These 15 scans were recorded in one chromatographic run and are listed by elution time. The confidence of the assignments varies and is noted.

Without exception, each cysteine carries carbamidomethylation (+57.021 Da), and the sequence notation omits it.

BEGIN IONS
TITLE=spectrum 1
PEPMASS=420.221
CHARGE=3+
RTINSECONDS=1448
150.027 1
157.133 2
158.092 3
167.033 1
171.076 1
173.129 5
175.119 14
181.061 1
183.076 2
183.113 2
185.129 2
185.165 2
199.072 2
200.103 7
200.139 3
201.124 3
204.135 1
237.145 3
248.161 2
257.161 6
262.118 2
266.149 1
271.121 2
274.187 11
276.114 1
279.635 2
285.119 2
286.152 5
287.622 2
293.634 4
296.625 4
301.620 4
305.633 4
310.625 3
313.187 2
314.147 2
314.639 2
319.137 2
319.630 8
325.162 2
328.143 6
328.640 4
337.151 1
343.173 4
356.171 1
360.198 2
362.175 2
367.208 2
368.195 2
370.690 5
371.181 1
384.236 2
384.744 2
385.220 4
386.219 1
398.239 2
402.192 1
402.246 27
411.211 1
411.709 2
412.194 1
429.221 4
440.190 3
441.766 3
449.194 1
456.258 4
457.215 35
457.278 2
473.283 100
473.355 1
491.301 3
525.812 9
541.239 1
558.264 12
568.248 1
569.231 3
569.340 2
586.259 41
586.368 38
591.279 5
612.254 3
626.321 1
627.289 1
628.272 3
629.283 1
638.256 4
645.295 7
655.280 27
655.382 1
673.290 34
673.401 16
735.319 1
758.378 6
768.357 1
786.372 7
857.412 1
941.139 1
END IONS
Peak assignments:
ion	m/z
y1	175.119
y2	274.187
y3	402.246
y4	473.283
y4++	237.145
y5	586.368
y6	673.401
b2	286.152
b3	343.173
b4	457.215
b5	586.259
b5++	293.634
b6	673.290
b6++	337.151
b7	786.372
b8	857.412
y1-NH3	158.092
y2-NH3	257.161
y3-H2O	384.236
y3-NH3	385.220
y4-NH3	456.258
y5-NH3	569.340
y6-H2O	655.382
b3-H2O	325.162
b4-NH3	440.190
b5-H2O	568.248
b5-NH3	569.231
b5-NH3++	285.119
b6-H2O	655.280
b6-H2O++	328.143
b6-NH3++	328.640
b7-H2O	768.357
a4	429.221
a5	558.264
a6	645.295
a7	758.378
int LA-CO	157.133
int SL-CO	173.129
int SL-H2O	183.113
int LA	185.129
int AQ	200.103
int SL	201.124
int LAQ	313.187
Likeliest peptide: REGNESLAQVR
Probability: 0.99
Alternative assignments: nothing close

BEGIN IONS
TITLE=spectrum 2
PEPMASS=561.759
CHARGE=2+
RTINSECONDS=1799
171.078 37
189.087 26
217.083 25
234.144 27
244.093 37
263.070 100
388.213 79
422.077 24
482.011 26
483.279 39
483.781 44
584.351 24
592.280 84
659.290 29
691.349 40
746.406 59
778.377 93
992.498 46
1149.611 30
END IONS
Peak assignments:
ion	m/z
y5	592.280
y6	691.349
y7	778.377
b3	244.093
Likeliest peptide: AGDTSVANMEK
Probability: 0.90
Alternative assignments: nothing close

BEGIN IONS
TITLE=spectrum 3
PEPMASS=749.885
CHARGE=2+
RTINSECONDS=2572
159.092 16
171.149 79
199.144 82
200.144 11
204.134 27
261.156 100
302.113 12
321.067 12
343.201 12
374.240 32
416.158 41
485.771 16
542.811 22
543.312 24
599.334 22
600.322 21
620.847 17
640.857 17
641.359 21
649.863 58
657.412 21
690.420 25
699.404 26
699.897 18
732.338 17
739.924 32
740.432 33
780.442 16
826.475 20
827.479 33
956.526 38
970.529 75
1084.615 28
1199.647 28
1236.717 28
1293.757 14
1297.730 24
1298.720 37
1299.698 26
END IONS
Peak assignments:
ion	m/z
y5	657.412
y8	970.529
y8++	485.771
y10++	599.334
b2	302.113
b3	416.158
imm(W)	159.092
Likeliest peptide: WDNLPTDKRPEK
Probability: 0.90
Alternative assignments: nothing close

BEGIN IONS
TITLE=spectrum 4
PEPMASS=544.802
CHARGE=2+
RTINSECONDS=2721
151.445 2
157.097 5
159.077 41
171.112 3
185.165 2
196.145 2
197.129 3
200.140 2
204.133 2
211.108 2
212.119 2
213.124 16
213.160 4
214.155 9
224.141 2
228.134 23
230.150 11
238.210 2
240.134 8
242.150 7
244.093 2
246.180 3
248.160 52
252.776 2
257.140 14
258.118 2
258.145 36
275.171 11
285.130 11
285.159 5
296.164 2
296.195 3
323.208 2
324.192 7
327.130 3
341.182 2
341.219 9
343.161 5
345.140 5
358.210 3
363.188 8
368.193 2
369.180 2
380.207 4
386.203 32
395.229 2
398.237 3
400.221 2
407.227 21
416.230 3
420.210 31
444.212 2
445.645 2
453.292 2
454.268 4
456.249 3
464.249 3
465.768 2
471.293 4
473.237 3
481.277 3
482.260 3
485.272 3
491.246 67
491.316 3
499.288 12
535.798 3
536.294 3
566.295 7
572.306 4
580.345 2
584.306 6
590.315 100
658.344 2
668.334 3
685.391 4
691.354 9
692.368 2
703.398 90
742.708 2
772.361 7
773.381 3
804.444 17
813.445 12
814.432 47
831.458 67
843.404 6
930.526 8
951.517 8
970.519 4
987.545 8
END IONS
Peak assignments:
ion	m/z
y2	248.160
y3	363.188
y4	420.210
y5	491.246
y6	590.315
y7	703.398
y8	831.458
y8++	416.230
y9	930.526
y9++	465.768
y10	987.545
b2	159.077
b3	258.145
b4	386.203
b5	499.288
y5-H2O	473.237
y6-H2O	572.306
y7-H2O	685.391
y8-H2O	813.445
y8-NH3	814.432
y8-H2O++	407.227
y10-NH3	970.519
y10-H2O++	485.272
b3-H2O	240.134
b4-H2O	368.193
b4-NH3	369.180
b5-H2O	481.277
b5-NH3	482.260
b6-H2O	580.345
a3	230.150
a4	358.210
a5	471.293
precursor-H2O++	535.798
int GV	157.097
int VA	171.112
int IV-CO	185.165
int VQ-CO	200.140
int IV	213.160
int QI-CO	214.155
int VQ	228.134
int QI	242.150
int AGD	244.093
int VQI	341.219
int VAGD	343.161
int AGDT	345.140
int GVQI	398.237
precursor-H2O++ M+1	536.294
Likeliest peptide: TGVQIVAGDTK
Probability: 0.99
Alternative assignments: nothing close
Likely interfering peptide: HFITGSEAVK, 2+, precursor 544.79. Ions: y2 246.180, b7 772.361, y8 804.444, b8 843.404, y9 951.517

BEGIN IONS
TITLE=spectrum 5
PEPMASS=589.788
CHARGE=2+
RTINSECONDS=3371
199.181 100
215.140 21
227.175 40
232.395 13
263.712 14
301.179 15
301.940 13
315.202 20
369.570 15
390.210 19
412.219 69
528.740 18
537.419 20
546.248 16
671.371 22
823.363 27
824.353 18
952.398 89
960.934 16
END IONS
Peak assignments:
ion	m/z
y3	390.210
y8	823.363
y9	952.398
b2	227.175
a2	199.181
Likeliest peptide: LIESSGSDGWK
Probability: 0.90
Alternative assignments: nothing close

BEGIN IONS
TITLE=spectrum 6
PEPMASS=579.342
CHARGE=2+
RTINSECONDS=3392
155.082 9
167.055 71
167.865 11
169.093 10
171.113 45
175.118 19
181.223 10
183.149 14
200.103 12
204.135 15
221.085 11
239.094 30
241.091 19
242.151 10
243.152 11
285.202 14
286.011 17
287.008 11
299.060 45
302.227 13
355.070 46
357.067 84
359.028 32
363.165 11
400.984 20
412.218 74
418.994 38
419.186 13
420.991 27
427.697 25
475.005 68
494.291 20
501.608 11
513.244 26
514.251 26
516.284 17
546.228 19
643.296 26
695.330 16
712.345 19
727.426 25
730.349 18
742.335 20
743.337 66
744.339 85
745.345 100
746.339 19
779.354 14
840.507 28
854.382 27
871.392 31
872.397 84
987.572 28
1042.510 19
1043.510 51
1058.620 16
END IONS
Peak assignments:
ion	m/z
y2	204.135
y7	727.426
y8	840.507
y9	987.572
y9++	494.291
y10	1058.620
b2	171.113
Likeliest peptide: VAFIGRPNVGK
Probability: 0.90
Alternative assignments: nothing close

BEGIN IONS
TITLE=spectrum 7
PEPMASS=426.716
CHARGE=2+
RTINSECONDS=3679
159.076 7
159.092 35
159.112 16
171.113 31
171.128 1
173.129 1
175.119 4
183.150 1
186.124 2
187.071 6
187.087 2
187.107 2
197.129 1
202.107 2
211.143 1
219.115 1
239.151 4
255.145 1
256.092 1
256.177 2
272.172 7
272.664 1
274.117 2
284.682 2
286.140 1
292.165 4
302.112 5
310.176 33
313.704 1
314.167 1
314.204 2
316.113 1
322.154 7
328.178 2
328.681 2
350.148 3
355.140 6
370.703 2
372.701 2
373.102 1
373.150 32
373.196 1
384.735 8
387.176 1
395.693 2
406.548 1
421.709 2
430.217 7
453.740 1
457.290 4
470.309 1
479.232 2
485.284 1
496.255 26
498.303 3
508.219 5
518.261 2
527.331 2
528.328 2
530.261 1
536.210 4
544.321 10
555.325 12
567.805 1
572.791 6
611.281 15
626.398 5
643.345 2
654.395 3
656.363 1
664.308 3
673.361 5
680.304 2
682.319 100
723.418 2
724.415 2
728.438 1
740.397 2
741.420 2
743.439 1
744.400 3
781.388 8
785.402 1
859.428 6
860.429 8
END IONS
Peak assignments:
ion	m/z
y2	310.176
y3	496.255
y4	611.281
y5	682.319
y6	781.388
b2	171.113
y2-H2O	292.165
y3-NH3	479.232
y5-H2O	664.308
int AD-CO	159.076
int AD	187.071
int DW-CO	274.117
int VAD	286.140
int DW	302.112
int WY-CO	322.154
int WY	350.148
int ADW	373.150
int ADWY	536.210
imm(W)	159.092
Likeliest peptide: AVADWYK
Probability: 0.99
Alternative assignments: nothing close
Likely interfering peptide: VRIEGVSVDAESGKPR, 4+, precursor 425.48. Ions: y1 175.119, b2 256.177, y2 272.172, y4 457.290, b4 498.303, y5 544.321, b5 555.325, b6 654.395, y6 673.361, b7 741.420, y7 744.400, y8 859.428

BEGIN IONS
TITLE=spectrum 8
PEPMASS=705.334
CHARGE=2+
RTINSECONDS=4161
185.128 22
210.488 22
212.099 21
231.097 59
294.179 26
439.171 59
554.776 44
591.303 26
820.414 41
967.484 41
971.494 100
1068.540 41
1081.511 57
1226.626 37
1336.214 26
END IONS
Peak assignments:
ion	m/z
y2	294.179
y8	971.494
y9++	554.776
b3	439.171
Likeliest peptide: DWHPENHISFK
Probability: 0.90
Alternative assignments: nothing close

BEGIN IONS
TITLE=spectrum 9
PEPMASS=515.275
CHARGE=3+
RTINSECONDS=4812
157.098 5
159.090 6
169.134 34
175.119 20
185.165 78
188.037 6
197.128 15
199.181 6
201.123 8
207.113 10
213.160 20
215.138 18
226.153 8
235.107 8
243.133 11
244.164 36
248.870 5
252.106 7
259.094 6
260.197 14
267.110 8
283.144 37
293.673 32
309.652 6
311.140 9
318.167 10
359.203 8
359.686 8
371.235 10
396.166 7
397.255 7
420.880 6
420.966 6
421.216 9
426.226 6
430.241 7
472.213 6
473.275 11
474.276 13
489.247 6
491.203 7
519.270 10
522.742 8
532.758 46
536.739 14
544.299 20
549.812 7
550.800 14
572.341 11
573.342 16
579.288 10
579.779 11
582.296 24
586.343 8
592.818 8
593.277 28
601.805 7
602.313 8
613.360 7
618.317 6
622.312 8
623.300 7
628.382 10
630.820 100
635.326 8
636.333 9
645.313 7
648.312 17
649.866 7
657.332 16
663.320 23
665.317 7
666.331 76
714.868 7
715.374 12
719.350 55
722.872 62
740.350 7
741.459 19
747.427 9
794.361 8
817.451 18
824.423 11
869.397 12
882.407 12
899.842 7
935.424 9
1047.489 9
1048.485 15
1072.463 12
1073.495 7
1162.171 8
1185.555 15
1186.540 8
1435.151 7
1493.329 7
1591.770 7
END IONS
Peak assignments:
ion	m/z
y2	260.197
y3	397.255
y8++	544.299
y9++	601.805
y10++	666.331
y11++	722.872
b2	213.160
y10-H2O++	657.332
b6-H2O	715.374
a2	185.165
Likeliest peptide: VLEDYLREEHLK
Probability: 0.99
Alternative assignments: nothing close
Likely interfering peptide: GSHNGPLMPVSFEDARPSR, 4+, precursor 514.25. Ions: y1 175.119, y3 359.203, y5 586.343, b7 663.320, b8 794.361

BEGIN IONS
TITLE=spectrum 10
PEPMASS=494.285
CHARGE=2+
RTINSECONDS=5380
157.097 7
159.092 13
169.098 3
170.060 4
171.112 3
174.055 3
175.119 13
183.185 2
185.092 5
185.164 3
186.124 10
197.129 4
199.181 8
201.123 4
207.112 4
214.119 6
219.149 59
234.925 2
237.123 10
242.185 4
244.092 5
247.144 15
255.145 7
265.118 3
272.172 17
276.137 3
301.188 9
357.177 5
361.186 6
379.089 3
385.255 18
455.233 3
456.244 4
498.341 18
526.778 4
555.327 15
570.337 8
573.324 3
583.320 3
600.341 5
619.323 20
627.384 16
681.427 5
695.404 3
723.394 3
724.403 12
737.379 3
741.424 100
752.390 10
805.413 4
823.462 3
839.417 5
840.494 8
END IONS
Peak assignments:
ion	m/z
y1	175.119
y2	272.172
y3	385.255
y4	498.341
y5	627.384
y6	741.424
y7	840.494
b2	247.144
b3	361.186
y2-NH3	255.145
y6-NH3	724.403
y7-NH3	823.462
a2	219.149
int VN-CO	186.124
int VN	214.119
int NE	244.092
int NEL	357.177
int VNEL	456.244
Likeliest peptide: FVNELLPR
Probability: 0.99
Alternative assignments: nothing close

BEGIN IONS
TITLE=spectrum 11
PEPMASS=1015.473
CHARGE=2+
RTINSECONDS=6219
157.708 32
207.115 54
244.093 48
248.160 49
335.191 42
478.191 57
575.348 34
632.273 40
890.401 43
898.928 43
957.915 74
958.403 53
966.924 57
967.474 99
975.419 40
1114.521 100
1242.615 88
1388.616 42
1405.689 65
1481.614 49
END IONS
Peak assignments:
ion	m/z
y2	248.160
y3	335.191
y10	1114.521
y11	1242.615
y12	1405.689
b4	478.191
b12	1481.614
int QD	244.093
Likeliest peptide: AYQDFYKDDATYLTSTK
Probability: 0.90
Alternative assignments: nothing close

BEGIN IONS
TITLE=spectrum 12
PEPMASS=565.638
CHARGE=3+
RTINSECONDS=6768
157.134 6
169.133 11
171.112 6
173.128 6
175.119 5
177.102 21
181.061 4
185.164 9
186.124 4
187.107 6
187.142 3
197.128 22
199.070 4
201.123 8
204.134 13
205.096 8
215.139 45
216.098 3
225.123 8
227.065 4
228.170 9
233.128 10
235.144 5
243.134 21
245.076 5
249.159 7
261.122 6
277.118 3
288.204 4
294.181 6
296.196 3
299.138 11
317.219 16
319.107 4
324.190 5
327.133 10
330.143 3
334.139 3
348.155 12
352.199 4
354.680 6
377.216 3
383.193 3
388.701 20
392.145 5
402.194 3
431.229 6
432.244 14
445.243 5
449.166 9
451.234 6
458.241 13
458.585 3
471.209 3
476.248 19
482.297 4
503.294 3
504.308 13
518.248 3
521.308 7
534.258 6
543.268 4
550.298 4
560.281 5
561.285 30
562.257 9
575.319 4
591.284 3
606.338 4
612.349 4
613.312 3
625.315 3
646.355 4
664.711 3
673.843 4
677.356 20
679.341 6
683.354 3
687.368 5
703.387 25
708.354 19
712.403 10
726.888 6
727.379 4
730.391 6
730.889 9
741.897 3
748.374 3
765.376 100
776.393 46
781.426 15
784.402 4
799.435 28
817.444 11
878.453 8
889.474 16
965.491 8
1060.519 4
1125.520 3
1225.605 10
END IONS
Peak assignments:
ion	m/z
y2	204.134
y3	317.219
y4	432.244
y5	561.285
y6	708.354
y6++	354.680
y7	765.376
y7++	383.193
y8	878.453
y9	965.491
y11	1225.605
y11++	613.312
y12++	677.356
y13++	726.888
b2	243.134
b7	817.444
y2-H2O	186.124
y2-NH3	187.107
b2-H2O	225.123
b3-H2O	324.190
b6-H2O	712.403
b7-H2O	799.435
a2	215.139
int IG	171.112
int SI-CO	173.128
int GF-CO	177.102
int SI	201.123
int GF	205.096
int ED-H2O	227.065
int VK	228.170
int PY-CO	233.128
int ED	245.076
int PY	261.122
int FE	277.118
int PYS-H2O	330.143
int GFE	334.139
int PYS	348.155
int FED	392.145
int GFED	449.166
int KPYS	476.248
Likeliest peptide: EIVKPYSIGFEDLGK
Probability: 0.50
Alternative assignments: ELVKPYSLGFEDLGK 0.50
I/L variants: identical fragment masses.
Likely interfering peptide: EILPEVFER, 2+, precursor 566.31. Ions: y1 175.119, y4 550.298, y5 679.341, y6 776.393, y7 889.474

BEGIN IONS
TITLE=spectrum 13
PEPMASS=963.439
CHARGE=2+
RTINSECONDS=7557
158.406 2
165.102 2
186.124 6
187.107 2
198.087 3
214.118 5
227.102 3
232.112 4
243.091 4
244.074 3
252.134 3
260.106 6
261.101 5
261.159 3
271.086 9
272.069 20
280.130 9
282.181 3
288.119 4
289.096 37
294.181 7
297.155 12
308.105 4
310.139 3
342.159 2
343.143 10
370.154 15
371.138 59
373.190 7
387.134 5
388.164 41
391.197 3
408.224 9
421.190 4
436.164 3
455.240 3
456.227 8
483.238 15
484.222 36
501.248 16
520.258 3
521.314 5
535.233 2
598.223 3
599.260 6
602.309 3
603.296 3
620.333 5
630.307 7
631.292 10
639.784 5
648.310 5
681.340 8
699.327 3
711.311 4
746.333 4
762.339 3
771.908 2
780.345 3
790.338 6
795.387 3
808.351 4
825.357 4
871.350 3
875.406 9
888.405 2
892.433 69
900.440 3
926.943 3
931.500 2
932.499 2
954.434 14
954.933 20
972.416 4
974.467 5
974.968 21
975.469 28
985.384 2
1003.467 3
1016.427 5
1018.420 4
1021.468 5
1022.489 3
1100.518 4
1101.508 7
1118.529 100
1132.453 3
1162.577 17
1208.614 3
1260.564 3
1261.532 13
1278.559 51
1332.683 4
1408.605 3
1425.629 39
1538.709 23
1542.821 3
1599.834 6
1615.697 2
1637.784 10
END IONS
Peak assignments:
ion	m/z
y2	294.181
y3	408.224
y5	681.340
y6	795.387
y7	892.433
y8	1021.468
y9	1118.529
y10	1278.559
y10++	639.784
y11	1425.629
y12	1538.709
y13	1637.784
b2	289.096
b3	388.164
b4	501.248
b5	648.310
b6	808.351
y3-NH3	391.197
y7-NH3	875.406
y8-H2O	1003.467
y9-H2O	1100.518
y9-NH3	1101.508
y10-NH3	1261.532
y11-NH3	1408.605
b2-H2O	271.086
b2-NH3	272.069
b3-H2O	370.154
b3-NH3	371.138
b4-H2O	483.238
b4-NH3	484.222
b5-H2O	630.307
b5-NH3	631.292
b6-H2O	790.338
b8-H2O	1016.427
a2	261.101
precursor-H2O++	954.434
precursor-NH3++	954.933
int PE	227.102
int CV-CO	232.112
int CV	260.106
int LF	261.159
int FC	308.105
int CVL	373.190
int CPE	387.134
int LFC	421.190
int CVLF	520.258
int CLNF	535.233
int PNCLN	599.260
int PEPNCL	711.311
int PNCLNF	746.333
Likeliest peptide: QCVLFCPEPNCLNFK
Probability: 0.99
Alternative assignments: nothing close

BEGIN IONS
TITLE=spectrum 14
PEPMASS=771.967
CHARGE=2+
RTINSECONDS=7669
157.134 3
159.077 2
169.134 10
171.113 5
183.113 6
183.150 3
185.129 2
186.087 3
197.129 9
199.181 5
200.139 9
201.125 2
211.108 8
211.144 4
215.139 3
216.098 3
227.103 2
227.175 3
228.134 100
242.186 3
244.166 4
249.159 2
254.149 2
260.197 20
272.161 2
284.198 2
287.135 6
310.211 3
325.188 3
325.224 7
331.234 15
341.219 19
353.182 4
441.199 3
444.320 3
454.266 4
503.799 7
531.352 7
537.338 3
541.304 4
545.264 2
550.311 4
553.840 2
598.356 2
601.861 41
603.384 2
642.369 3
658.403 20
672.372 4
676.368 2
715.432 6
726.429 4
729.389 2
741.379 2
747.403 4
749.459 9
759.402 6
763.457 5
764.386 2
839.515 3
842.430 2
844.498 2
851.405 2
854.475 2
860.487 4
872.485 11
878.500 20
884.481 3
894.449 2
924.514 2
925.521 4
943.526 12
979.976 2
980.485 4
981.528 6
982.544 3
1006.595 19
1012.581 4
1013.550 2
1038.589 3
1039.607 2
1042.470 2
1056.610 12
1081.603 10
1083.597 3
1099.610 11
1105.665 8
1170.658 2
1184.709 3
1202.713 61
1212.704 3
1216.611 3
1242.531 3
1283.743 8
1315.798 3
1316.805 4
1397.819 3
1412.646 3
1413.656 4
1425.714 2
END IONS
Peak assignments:
ion	m/z
y2	260.197
y3	331.234
y4	444.320
y5	531.352
y7	749.459
y8	878.500
y9	1006.595
y9++	503.799
y10	1105.665
y11	1202.713
y11++	601.861
y12	1315.798
y12++	658.403
y13++	715.432
b2	228.134
b3	341.219
b5	537.338
b9	1012.581
b10	1099.610
b10++	550.311
b11	1212.704
b12	1283.743
b12++	642.369
y2-H2O	242.186
y8-H2O	860.487
y11-H2O	1184.709
b2-NH3	211.108
b8-NH3	924.514
b10-H2O	1081.603
b10-H2O++	541.304
a2	200.139
precursor-NH3++	763.457
int IA-CO	157.134
int AS	159.077
int PV-CO	169.134
int SI-H2O	183.113
int LP-CO	183.150
int IA	185.129
int PV	197.129
int SI	201.125
int LP	211.144
int ASI-H2O	254.149
int ASI	272.161
int LPV	310.211
int NLP	325.188
int PVK	325.224
int PVKE	454.266
int PVKEFA	672.372
y12 M+1	1316.805
Likeliest peptide: LNLPVKEFASIALK
Probability: 0.99
Alternative assignments: nothing close

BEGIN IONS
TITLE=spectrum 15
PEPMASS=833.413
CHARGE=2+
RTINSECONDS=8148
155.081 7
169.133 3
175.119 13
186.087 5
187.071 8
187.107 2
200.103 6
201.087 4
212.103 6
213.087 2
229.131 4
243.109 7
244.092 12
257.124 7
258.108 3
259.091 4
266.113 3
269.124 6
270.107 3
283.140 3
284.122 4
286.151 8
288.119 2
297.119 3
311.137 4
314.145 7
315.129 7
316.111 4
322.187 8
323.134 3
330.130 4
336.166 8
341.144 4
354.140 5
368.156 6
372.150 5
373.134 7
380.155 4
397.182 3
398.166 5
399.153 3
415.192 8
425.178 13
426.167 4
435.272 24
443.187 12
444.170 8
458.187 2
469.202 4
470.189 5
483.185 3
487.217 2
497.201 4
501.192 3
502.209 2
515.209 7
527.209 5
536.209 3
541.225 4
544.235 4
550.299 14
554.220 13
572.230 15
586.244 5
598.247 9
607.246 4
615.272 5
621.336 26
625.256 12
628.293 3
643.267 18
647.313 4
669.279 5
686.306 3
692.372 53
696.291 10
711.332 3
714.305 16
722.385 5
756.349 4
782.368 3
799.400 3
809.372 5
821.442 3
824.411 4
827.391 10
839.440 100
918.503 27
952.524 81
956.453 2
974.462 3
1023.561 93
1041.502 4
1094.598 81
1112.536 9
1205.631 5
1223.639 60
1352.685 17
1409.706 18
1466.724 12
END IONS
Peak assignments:
ion	m/z
y1	175.119
y2	322.187
y3	435.272
y4	550.299
y5	621.336
y6	692.372
y7	839.440
y8	952.524
y9	1023.561
y10	1094.598
y11	1223.639
y12	1352.685
y13	1409.706
y14	1466.724
b3	200.103
b4	257.124
b5	314.145
b6	443.187
b7	572.230
b8	643.267
b9	714.305
b10	827.391
b11	974.462
y11-H2O	1205.631
b6-H2O	425.178
b7-H2O	554.220
b8-H2O	625.256
b9-H2O	696.291
b10-H2O	809.372
b11-H2O	956.453
a4	229.131
a5	286.151
a6	415.192
a7	544.235
a8	615.272
a9	686.306
precursor-H2O++	824.411
int GAG	186.087
int GE	187.071
int EA	201.087
int GAGG	243.109
int GGE	244.092
int AAD	258.108
int EE	259.091
int AGGE	315.129
int GEE	316.111
int EEA	330.130
int GGEE	373.134
Likeliest peptide: AGAGGEEAALFAADLFR
Probability: 0.99
Alternative assignments: nothing close
Likely interfering peptide: AYDQVIHDVALQNLPVTFAIDR, 3+, precursor 833.44. Ions: y6 722.385, y8 918.503, b9 1041.502, b10 1112.536

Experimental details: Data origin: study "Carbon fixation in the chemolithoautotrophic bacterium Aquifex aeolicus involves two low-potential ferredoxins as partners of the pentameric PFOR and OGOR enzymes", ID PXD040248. The sample derives from Aquifex aeolicus. The sample: strain: VF5; material: cells; medium: SME mineral medium with H2/CO2 and thiosulfate; time: late exponential phase; extract: soluble fraction. Proteins were digested with trypsin. The fragmentation method was HCD, and the measurements were made on Q Exactive.